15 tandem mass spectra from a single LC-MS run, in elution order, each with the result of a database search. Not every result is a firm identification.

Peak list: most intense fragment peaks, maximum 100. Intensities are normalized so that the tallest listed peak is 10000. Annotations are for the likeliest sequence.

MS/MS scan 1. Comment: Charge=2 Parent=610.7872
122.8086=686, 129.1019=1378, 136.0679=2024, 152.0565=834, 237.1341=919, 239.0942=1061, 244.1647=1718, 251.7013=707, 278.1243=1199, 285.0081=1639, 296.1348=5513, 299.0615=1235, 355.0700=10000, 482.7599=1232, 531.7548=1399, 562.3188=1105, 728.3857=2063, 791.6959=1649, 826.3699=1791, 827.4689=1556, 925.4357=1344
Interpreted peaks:
129.1019  y1-H2O
237.1341  int(HV)
244.1647  y2
278.1243  b3-H2O
296.1348  b3
482.7599  y10-H3PO4(2+)
531.7548  y10(2+)
728.3857  y8-H3PO4
826.3699  y8
827.4689  y9-H3PO4
925.4357  y9
Top candidate: SAHVTVSGGT(ph)PK
Certainty: 50%
Competing matches: SAHVTVS(ph)GGTPK [35%]; SAHVT(ph)VSGGTPK [5%]
From protein: Nucleolar and spindle-associated protein 1 (NUSAP1, Q9BXS6) | Taxon: Homo sapiens

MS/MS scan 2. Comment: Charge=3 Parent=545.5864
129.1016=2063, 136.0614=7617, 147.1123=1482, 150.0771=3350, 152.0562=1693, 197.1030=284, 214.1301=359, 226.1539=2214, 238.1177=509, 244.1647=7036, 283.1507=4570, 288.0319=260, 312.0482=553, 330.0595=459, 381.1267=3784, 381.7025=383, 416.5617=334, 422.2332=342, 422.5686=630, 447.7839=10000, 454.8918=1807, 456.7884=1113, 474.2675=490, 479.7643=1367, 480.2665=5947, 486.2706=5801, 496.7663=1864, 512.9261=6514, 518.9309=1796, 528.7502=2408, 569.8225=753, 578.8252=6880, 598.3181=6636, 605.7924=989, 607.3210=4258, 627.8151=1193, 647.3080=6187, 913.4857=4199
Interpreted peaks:
129.1016  y1-H2O
147.1123  y1
197.1030  b2-NH3
214.1301  b2
226.1539  y2-H2O
244.1647  y2
283.1507  b3-H3PO4
381.1267  b3
381.7025  b7-H3PO4(2+)
479.7643  b9-H3PO4(2+)
512.9261  parent-H3PO4(3+)
528.7502  b9(2+)
578.8252  y11-H3PO4(2+)
605.7924  b11(2+)
627.8151  y11(2+)
647.3080  b12-H3PO4(2+)
Top candidate: GRS(ph)PPERPVPGT(ph)PK
Certainty: 99%
Competing matches: nothing close
Monoisotopic mass: 1633.7379 Da | Bond coverage: 6 of 13 | From protein: Microtubule cross-linking factor 1 (MTCL1, Q9Y4B5) | Taxon: Homo sapiens

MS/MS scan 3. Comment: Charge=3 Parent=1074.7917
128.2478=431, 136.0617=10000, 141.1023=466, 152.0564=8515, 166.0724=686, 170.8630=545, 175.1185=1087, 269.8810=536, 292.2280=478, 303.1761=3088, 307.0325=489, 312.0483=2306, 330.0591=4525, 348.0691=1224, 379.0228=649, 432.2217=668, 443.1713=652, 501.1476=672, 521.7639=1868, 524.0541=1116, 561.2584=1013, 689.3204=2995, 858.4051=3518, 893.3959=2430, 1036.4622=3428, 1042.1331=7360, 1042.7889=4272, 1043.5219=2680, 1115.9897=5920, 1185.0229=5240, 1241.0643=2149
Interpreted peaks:
141.1023  a2
175.1185  y1
303.1761  y2
432.2217  y3
521.7639  y8(2+)
561.2584  y4
689.3204  y5
858.4051  y15-H3PO4(2+)
893.3959  b8
1042.1331  parent-H3PO4(3+)
1185.0229  y21-H3PO4(2+)
Top candidate: APSEEELHGDQTDFGQGSQS(ph)PQKQEEQR
Certainty: 65%
Competing matches: APSEEELHGDQTDFGQGS(ph)QSPQKQEEQR [25%]
From protein: Protein phosphatase Slingshot homolog 3 (SSH3, Q8TE77) | Taxon: Homo sapiens

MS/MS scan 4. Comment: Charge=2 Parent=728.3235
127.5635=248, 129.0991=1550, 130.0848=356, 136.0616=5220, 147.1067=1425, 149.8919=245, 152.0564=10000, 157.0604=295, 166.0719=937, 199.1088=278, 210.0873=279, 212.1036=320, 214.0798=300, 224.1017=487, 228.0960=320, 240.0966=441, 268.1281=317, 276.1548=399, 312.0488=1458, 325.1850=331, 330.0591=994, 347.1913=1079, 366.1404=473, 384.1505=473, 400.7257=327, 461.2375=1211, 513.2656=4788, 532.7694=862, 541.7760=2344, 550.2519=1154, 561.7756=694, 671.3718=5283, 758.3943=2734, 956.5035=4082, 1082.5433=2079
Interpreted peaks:
130.0848  y1-NH3
157.0604  b2-H2O
199.1088  int(PT)
276.1548  y2
325.1850  int(PLN)
347.1913  y3
461.2375  y4
513.2656  y10-H3PO4(2+)
541.7760  y11-H3PO4(2+)
671.3718  y6
956.5035  y9
1082.5433  y11-H3PO4
Top candidate: SSTGS(ph)PTSPLNAEK
Certainty: 99%
Competing matches: nothing close
Monoisotopic mass: 1454.6290 Da | Bond coverage: 5 of 13 | From protein: Myosin light chain kinase, smooth muscle (MYLK, Q15746) | Taxon: Homo sapiens

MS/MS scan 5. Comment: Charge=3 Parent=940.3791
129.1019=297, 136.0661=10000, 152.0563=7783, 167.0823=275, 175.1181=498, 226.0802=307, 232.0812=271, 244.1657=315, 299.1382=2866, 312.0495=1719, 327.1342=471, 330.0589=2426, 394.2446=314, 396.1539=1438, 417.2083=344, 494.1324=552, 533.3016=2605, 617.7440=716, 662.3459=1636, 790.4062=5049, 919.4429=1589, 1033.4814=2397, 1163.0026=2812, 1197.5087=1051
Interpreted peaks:
175.1181  y1
299.1382  a2
327.1342  b2
396.1539  b3-H3PO4
494.1324  b3
533.3016  y5
662.3459  y6
790.4062  y8
919.4429  y9
1033.4814  y10
Top candidate: YYS(ph)PC(cam)EEHPAETNQNEGAESGTIR
Certainty: 85%
Competing matches: nothing close
Monoisotopic mass: 2818.1178 Da | Bond coverage: 8 of 23 | From protein: Rho guanine nucleotide exchange factor 35 (ARHGEF35, A5YM69) | Taxon: Homo sapiens

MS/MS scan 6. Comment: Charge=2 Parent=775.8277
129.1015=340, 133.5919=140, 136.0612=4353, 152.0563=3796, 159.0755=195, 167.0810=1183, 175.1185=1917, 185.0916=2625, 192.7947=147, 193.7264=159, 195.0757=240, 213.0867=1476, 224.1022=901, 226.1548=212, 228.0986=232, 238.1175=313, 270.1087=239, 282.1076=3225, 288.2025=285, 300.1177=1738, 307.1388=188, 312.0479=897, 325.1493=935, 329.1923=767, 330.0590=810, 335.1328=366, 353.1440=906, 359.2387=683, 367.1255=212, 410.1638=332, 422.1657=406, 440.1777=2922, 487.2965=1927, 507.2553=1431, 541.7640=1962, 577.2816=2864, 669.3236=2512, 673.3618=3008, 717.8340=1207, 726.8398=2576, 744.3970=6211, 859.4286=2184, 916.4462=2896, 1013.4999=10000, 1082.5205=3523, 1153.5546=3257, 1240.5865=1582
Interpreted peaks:
159.0755  int(SA)
175.1185  y1
185.0916  a2
195.0757  b2-H2O
213.0867  b2
270.1087  int(PGD)
282.1076  b3-H2O
288.2025  y2
300.1177  b3
353.1440  b4-H2O
359.2387  y3
440.1777  b5-H3PO4
487.2965  y4
507.2553  y10(2+)
541.7640  y11-H3PO4(2+)
577.2816  y12-H3PO4(2+)
669.3236  y14-H3PO4(2+)
673.3618  y6
726.8398  parent-H3PO4(2+)
744.3970  y7
859.4286  y8
916.4462  y9
1013.4999  y10
1082.5205  y11-H3PO4
1153.5546  y12-H3PO4
1240.5865  y13-H3PO4
Top candidate: DPSAS(ph)PGDAGEQAIR
Certainty: 99%
Competing matches: nothing close
Monoisotopic mass: 1549.6410 Da | Bond coverage: 11 of 14 | From protein: Vinculin (VCL, P18206) | Taxon: Homo sapiens

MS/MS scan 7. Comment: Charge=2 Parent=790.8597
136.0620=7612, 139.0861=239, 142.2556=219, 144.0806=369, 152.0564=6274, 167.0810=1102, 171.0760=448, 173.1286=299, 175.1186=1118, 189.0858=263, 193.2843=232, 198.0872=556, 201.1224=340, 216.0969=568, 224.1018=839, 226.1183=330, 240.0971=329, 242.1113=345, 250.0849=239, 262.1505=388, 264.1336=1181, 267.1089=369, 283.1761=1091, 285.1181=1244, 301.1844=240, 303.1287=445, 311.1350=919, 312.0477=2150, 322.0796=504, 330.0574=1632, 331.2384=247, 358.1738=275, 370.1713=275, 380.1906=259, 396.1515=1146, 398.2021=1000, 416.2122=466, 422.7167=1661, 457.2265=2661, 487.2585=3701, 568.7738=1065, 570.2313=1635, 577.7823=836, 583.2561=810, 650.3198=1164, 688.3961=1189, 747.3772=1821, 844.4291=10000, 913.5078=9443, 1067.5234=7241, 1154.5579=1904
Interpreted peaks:
173.1286  int(SI-CO)
175.1186  y1
198.0872  b3-H2O
201.1224  int(SI)
216.0969  b3
224.1018  int(SPG-H2O)
226.1183  int(PQ)
242.1113  int(SPG)
262.1505  y2
322.0796  int(PGS(ph))
358.1738  int(PPY)
398.2021  b5-H2O
416.2122  b5
422.7167  y7(2+)
457.2265  y8-H3PO4(2+)
487.2585  y4
577.7823  y11-H3PO4(2+)
583.2561  y10(2+)
650.3198  y5
747.3772  y6
844.4291  y7
1067.5234  y10-H3PO4
1154.5579  y11-H3PO4
Top candidate: AGSISPGS(ph)PPYPQSR
Certainty: 99%
Competing matches: nothing close
Monoisotopic mass: 1579.7032 Da | Bond coverage: 8 of 14 | From protein: Tensin-2 (TNS2, Q63HR2) | Taxon: Homo sapiens

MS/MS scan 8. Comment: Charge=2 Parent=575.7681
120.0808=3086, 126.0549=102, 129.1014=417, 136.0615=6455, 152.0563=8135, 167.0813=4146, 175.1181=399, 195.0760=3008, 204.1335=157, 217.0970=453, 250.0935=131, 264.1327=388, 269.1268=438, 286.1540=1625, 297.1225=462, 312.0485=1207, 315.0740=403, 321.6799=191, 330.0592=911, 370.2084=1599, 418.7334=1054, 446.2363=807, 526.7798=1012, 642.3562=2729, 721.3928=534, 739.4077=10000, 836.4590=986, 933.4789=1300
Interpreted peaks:
120.0808  imm F
129.1014  y1-H2O
204.1335  y2
217.0970  b2-H3PO4
315.0740  b2
321.6799  y7(2+)
370.2084  y8(2+)
418.7334  y9(2+)
446.2363  y5
526.7798  parent-H3PO4(2+)
642.3562  y7
739.4077  y8
836.4590  y9
Top candidate: FS(ph)PPPVGGQGK
Certainty: 99%
Competing matches: nothing close
Monoisotopic mass: 1149.5220 Da | Bond coverage: 5 of 10 | From protein: Protein TANC2 (TANC2, Q9HCD6) | Taxon: Homo sapiens

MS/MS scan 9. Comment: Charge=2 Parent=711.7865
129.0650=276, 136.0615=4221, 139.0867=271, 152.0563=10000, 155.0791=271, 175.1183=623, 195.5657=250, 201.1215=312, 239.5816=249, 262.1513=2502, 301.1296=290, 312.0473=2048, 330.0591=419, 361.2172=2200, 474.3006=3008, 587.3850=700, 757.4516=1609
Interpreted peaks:
175.1183  y1
262.1513  y2
361.2172  y3
474.3006  y4
587.3850  y5
757.4516  y7-H3PO4
Top candidate: DGGS(ph)GNS(ph)TIIVSR
Certainty: 75%
Competing matches: DGGS(ph)GNST(ph)IIVSR [25%]
From protein: E3 ubiquitin-protein ligase HUWE1 (HUWE1, Q7Z6Z7) | Taxon: Homo sapiens

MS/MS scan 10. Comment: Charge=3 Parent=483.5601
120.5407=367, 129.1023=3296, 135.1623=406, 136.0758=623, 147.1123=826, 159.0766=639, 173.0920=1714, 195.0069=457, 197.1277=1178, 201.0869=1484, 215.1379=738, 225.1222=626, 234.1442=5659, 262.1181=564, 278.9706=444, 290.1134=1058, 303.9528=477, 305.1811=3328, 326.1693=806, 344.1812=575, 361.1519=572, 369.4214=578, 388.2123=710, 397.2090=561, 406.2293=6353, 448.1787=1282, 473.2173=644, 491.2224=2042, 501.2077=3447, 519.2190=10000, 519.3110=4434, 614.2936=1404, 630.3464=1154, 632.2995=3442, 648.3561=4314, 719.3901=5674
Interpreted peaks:
129.1023  y1-H2O
136.0758  imm Y
147.1123  y1
159.0766  b2
173.0920  int(TA)
197.1277  int(IT-H2O)
201.0869  int(AE)
215.1379  int(IT)
234.1442  y2
305.1811  y3
326.1693  int(EIT-H2O)
344.1812  int(EIT)
388.2123  y4-H2O
406.2293  y4
448.1787  b5-H3PO4
519.2190  b6-H3PO4
519.3110  y5
630.3464  y6-H2O
632.2995  b7-H3PO4
648.3561  y6
719.3901  y7
Top candidate: TGS(ph)YGALAEITASK
Certainty: 80%
Competing matches: T(ph)GSYGALAEITASK [20%]
From protein: Protein phosphatase 1 regulatory subunit 12A (PPP1R12A, O14974) | Taxon: Homo sapiens

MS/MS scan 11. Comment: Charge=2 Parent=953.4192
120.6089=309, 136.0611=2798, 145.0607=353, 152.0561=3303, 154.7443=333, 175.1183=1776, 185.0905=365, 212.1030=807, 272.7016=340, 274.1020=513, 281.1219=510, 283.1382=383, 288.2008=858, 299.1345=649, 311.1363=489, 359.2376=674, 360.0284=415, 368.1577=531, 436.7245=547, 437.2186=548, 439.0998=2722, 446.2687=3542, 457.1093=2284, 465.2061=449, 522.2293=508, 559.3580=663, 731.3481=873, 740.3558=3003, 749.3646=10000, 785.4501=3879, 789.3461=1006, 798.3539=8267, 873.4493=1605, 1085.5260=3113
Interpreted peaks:
145.0607  int(GS)
175.1183  y1
212.1030  a3
283.1382  a4
288.2008  y2
299.1345  int(PGGS)
311.1363  b4
359.2376  y3
446.2687  y4
465.2061  b6
522.2293  b7
559.3580  y5
749.3646  y17-H3PO4(2+)
785.4501  y7
789.3461  y17-H2O(2+)
798.3539  y17(2+)
Top candidate: (pyro)-QAGAPGGSSGSGGS(ph)PELSALR
Certainty: 60%
Competing matches: (pyro)-QAGAPGGSS(ph)GSGGSPELSALR [10%]; (pyro)-QAGAPGGSSGS(ph)GGSPELSALR [10%]; (pyro)-QAGAPGGS(ph)SGSGGSPELSALR [10%]
From protein: Angiomotin-like protein 2 (AMOTL2, Q9Y2J4) | Taxon: Homo sapiens

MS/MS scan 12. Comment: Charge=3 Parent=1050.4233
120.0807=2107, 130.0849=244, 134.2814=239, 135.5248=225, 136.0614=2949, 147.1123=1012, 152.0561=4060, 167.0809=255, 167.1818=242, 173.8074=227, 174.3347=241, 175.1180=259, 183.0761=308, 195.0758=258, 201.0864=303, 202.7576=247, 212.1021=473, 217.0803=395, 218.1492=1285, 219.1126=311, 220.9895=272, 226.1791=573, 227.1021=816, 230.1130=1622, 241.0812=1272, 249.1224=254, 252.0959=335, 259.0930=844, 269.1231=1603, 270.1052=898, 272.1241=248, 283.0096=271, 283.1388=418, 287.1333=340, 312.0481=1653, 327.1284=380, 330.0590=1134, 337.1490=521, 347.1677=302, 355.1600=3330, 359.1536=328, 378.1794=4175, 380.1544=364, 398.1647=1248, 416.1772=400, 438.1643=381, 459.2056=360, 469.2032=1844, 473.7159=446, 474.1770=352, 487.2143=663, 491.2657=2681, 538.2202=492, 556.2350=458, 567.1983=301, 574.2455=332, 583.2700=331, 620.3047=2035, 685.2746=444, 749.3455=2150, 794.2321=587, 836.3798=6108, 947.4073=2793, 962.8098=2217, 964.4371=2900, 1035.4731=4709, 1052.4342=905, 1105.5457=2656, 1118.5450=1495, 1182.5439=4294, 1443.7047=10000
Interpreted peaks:
120.0807  imm F
130.0849  y1-NH3
147.1123  y1
212.1021  int(TQ-H2O)
217.0803  int(SE)
218.1492  y2
219.1126  int(FA)
230.1130  int(TQ)
241.0812  int(EE-H2O)
259.0930  int(EE)
269.1231  int(GTQ-H2O)
270.1052  b3-H2O
287.1333  int(GTQ)
347.1677  int(FAQ)
378.1794  y3
398.1647  b4-H2O
416.1772  b4
459.2056  int(SEEL)
469.2032  b5-H2O
473.7159  y8-H2O(2+)
487.2143  b5
491.2657  y4
556.2350  b6-H2O
574.2455  b6
620.3047  y5
685.2746  b7-H2O
749.3455  y6
836.3798  y7
947.4073  y8-NH3
964.4371  y8
1035.4731  y9
1052.4342  b10-H2O
1182.5439  y10
Top candidate: EGTQASEGYFSQS(ph)QEEEFAQSEELC(cam)AK
Certainty: 60%
Competing matches: EGTQASEGYFS(ph)QSQEEEFAQSEELC(cam)AK [35%]; EGTQASEGY(ph)FSQSQEEEFAQSEELC(cam)AK [5%]
From protein: Drebrin (DBN1, Q16643) | Taxon: Homo sapiens

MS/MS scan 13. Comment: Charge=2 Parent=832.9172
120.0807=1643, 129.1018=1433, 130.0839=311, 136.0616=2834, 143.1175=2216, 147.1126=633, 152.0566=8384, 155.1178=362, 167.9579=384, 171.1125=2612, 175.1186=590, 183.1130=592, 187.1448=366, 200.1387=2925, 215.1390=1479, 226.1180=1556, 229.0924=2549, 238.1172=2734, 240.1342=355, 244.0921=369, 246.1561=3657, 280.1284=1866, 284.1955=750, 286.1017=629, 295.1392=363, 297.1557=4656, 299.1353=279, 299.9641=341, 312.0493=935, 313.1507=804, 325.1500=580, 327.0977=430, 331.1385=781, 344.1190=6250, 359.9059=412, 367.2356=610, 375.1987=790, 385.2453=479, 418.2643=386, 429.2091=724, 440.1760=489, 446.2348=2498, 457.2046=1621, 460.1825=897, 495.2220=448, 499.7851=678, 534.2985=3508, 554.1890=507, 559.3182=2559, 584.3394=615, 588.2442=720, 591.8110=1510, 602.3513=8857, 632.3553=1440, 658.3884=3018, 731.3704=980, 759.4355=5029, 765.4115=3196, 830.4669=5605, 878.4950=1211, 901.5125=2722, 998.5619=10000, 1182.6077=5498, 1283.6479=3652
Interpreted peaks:
143.1175  a2
171.1125  b2
175.1186  y1
187.1448  int(LT-CO)
215.1390  int(LT)
240.1342  int(PAA)
246.1561  y2
284.1955  b3
367.2356  b4-H2O
375.1987  y3
385.2453  b4
429.2091  y4-NH3
446.2348  y4
499.7851  y10(2+)
534.2985  y11-H3PO4(2+)
559.3182  y5
591.8110  y12-H3PO4(2+)
658.3884  y6
759.4355  y7
830.4669  y8
901.5125  y9
998.5619  y10
1182.6077  y12-H3PO4
1283.6479  y13-H3PO4
Top candidate: GLLTDS(ph)PAATVLAEAR
Certainty: 99%
Competing matches: nothing close
Monoisotopic mass: 1663.8182 Da | Bond coverage: 13 of 15 | From protein: Pleckstrin homology-like domain family B member 1 (PHLDB1, Q86UU1) | Taxon: Homo sapiens

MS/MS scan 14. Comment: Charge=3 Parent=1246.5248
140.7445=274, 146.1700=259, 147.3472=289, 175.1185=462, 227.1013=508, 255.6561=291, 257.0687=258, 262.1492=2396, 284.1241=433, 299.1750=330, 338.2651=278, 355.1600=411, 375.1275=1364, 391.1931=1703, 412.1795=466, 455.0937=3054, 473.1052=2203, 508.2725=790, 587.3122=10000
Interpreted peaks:
175.1185  y1
227.1013  int(PE)
262.1492  y2
284.1241  int(PAD)
355.1600  int(PEQ)
391.1931  y3
412.1795  int(PADQ)
508.2725  b5
587.3122  y5
Top candidate: APEPLGPADQS(ph)ELGPEQLEAEVGESS(ph)DEEPVESR
Certainty: 25%
Competing matches: APEPLGPADQS(ph)ELGPEQLEAEVGES(ph)SDEEPVESR [20%]; APEPLGPADQSELGPEQLEAEVGES(ph)S(ph)DEEPVESR [15%]

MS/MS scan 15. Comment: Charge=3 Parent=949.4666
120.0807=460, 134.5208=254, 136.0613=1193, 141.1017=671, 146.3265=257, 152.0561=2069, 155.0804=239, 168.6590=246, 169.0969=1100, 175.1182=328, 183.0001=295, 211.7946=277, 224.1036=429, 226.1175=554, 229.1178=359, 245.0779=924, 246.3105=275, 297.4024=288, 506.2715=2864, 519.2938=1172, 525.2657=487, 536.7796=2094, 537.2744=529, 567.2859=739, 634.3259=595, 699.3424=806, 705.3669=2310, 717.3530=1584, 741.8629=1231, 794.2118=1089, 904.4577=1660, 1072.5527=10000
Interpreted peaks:
120.0807  imm F
141.1017  int(PA-CO)
155.0804  int(PG)
169.0969  int(PA)
175.1182  y1
224.1036  b3-H2O
226.1175  int(QP)
506.2715  y4
525.2657  int(PQLAD)
536.7796  y10(2+)
567.2859  int(PAAQAQ)
634.3259  y5
699.3424  b7-H2O
705.3669  y6
717.3530  b7
904.4577  y8
1072.5527  y10
Top candidate: SPGSIFQPQLADVS(ph)PGLPAAQAQPSFR
Certainty: 80%
Competing matches: S(ph)PGSIFQPQLADVSPGLPAAQAQPSFR [5%]
From protein: Cullin-7 (CUL7, Q14999) | Taxon: Homo sapiens

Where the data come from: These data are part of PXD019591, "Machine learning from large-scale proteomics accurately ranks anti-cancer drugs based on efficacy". Sample from Homo sapiens. Urea lysis, trypsin digestion, Oasis HLB desalting, TiO2 phosphopeptide enrichment; LC-MS/MS on Dionex UltiMate 3000 with Q Exactive Plus, 60 min gradient, data-dependent HCD acquisition. Sample conditions: material: cancer cell line. Proteins were proteolysed with trypsin. Source instrument: Q Exactive Plus.